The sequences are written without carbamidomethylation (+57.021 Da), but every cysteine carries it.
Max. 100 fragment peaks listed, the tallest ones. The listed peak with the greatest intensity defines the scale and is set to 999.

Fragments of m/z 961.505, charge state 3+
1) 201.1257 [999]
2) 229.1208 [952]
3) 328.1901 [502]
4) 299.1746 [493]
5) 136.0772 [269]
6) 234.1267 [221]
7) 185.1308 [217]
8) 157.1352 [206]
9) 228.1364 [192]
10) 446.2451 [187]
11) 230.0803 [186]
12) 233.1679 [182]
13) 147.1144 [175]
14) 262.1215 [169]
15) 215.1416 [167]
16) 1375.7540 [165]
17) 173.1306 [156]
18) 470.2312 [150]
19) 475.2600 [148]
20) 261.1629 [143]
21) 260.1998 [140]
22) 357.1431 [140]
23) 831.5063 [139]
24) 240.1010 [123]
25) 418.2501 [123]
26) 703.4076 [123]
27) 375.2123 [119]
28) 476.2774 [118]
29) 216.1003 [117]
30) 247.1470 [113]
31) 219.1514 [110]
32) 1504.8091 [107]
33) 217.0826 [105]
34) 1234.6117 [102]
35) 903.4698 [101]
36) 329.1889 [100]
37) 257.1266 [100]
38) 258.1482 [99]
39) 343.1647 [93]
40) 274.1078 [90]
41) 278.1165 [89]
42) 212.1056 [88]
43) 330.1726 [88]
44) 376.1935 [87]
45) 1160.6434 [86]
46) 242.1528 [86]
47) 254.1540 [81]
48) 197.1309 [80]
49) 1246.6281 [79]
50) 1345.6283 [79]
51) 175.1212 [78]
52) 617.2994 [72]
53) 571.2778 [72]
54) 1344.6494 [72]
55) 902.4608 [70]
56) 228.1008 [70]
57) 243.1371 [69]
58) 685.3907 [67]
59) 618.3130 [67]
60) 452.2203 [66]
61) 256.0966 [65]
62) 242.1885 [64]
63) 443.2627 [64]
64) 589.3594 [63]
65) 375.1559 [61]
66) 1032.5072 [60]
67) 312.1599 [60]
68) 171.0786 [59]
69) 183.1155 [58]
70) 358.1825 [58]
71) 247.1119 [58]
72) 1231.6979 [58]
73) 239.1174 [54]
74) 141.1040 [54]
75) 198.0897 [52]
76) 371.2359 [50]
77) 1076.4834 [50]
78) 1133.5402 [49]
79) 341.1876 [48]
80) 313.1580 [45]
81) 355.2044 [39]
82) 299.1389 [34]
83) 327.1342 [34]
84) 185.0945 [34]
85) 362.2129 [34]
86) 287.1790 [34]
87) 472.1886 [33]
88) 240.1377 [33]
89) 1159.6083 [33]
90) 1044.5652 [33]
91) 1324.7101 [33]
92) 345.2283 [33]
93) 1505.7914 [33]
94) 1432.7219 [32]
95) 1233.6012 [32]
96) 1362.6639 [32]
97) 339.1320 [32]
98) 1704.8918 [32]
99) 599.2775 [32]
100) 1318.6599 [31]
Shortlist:
* ITVQQYNTAGTSLEGSASEIKNLSELK isolated at M+1 (confidence 0.70)
* ITVQ[Deamidated]QYNTAGTSLEGSASEIKNLSELK (confidence 0.10)
* ITVQQYN[Deamidated]TAGTSLEGSASEIKNLSELK (confidence 0.05)
Fragment ions, taking the likeliest candidate:
147.1144: y1
260.1998: y2
476.2774: y4
589.3594: y5
703.4076: y6
831.5063: y7
1160.6434: y10
1231.6979: y11
1375.7540: y13
1504.8091: y14
1704.8918: y16
903.4698: y17++
215.1416: b2
242.1885: y2-H2O
371.2359: y3-H2O
685.3907: y6-H2O
197.1309: b2-H2O
1159.6083: b11-H2O
1246.6281: b12-H2O
136.0772: imm. Y
1505.7914: y14 13C

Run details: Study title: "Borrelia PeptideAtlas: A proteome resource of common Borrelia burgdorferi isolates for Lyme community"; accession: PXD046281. The biological source of the sample is Borreliella burgdorferi.